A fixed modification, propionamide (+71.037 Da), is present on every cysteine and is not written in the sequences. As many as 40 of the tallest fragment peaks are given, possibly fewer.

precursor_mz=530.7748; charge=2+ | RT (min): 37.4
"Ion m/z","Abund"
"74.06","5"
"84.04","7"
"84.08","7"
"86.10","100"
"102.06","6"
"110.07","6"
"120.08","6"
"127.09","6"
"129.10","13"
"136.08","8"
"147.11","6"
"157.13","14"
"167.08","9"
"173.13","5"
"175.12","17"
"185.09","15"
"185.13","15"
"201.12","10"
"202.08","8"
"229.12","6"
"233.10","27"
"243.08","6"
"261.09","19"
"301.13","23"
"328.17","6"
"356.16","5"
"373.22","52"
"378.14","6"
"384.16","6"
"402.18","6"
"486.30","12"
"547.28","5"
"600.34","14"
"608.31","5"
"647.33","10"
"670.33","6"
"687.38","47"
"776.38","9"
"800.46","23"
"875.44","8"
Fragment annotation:
175.12,y(1)+
373.22,y(3)+
486.30,y(4)+
600.34,y(5)+
687.38,y(6)+
800.46,y(7)+
261.09,b(2)+
243.08,b(2)-H2O+
356.16,b(3)-H2O+
102.06,a(1)+
233.10,a(2)+
173.13,internal-IS-CO
201.12,internal-IS
202.08,internal-SN
74.06,immonium T
84.04,immonium E-H2O
86.10,immonium L/I
Candidate: EMISNIPTR (prob. 99%)
Elemental formula: C44H77N13O15S
Precursor error: -3.0 ppm
Backbone bonds with an ion: 6 of 8
Species: Bos taurus
Neutral mass: 1059.535 Da
Residues whose order the peaks leave open: E1-M2, P7-T8

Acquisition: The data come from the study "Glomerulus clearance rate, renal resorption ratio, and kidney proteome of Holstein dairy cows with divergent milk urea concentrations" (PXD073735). This one is from Bos taurus. The sample: strain: German Holstein; material: kidney cortex and medulla; medium: total mixed ration, 15% crude protein. Digestion protease: trypsin. Measured on Q Exactive HF.